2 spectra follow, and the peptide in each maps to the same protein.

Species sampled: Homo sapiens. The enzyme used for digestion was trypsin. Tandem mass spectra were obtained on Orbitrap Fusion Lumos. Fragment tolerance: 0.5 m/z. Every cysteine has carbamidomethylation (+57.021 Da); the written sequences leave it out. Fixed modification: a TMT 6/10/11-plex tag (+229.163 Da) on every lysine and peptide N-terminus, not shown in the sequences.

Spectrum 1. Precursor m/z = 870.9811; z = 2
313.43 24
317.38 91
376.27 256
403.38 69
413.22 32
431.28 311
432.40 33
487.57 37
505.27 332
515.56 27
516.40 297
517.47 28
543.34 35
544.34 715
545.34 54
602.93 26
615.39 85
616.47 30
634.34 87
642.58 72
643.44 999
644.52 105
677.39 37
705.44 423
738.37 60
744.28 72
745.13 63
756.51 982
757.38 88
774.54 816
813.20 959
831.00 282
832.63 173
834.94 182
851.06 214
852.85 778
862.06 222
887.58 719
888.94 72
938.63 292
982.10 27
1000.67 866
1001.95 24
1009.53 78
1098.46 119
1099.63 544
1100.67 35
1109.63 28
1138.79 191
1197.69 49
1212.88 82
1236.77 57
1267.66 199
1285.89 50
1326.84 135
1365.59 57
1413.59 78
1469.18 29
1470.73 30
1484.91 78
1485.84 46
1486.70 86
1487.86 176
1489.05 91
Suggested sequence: SNIVLLS(ph)AEEK
Estimated confidence: 99%
Matched peaks:
ion	m/z
b1	317.38
y1	376.27
a2	403.38
b2-H2O	413.22
b2	431.28
b2+i	432.40
y2	505.27
a3	516.40
b3	544.34
b3+i	545.34
a4	615.39
y3	634.34
b4	643.44
b4+i	644.52
y4	705.44
b5-H2O	738.37
b5	756.51
b5+i	757.38
y5-H3PO4	774.54
parent-H2O^2	862.06
y6-H3PO4	887.58
b7-H3PO4	938.63
y7-H3PO4	1000.67
b8-H3PO4	1009.53
y7	1098.46
y8-H3PO4	1099.63
y8-H3PO4+i	1100.67
b9-H3PO4	1138.79
y8	1197.69
y9-H3PO4	1212.88
b9	1236.77
b10-H3PO4	1267.66
y10-H3PO4	1326.84
b10	1365.59

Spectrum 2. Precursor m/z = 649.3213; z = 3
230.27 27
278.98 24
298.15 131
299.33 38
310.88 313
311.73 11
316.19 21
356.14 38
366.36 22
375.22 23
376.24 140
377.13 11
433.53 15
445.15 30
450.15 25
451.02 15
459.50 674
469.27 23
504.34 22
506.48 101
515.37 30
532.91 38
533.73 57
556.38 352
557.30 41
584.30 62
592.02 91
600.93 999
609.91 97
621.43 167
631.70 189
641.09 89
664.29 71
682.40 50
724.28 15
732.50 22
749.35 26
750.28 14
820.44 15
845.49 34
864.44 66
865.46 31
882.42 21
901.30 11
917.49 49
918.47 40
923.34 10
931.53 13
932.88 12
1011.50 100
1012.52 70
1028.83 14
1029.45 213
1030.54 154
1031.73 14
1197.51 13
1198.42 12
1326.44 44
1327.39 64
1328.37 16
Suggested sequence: NS(ph)VNGTFPAEPM(ox)K
Estimated confidence: 99%
Matched peaks:
ion	m/z
y3^2	310.88
a1	316.19
y4^2	375.22
y1	376.24
y1+i	377.13
y6^2	459.50
b7-H2O^2	506.48
y7^2	532.91
b4	724.28
y4	749.35
y4+i	750.28
y5	820.44
b6-H2O	864.44
b6-H2O+i	865.46
b6	882.42
y6	917.49
b7-H3PO4	931.53
b7-H2O	1011.50
b7-H2O+i	1012.52
b7	1029.45
b7+i	1030.54
b9	1197.51
b9+i	1198.42
b10	1326.44

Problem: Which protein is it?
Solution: B-lymphocyte antigen CD20 (MS4A1, P11836).

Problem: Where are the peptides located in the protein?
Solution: NSVNGTFPAEPMK (6-18), SNIVLLSAEEK (225-235).

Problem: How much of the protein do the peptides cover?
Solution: 8% of the sequence (24 out of 297 residues).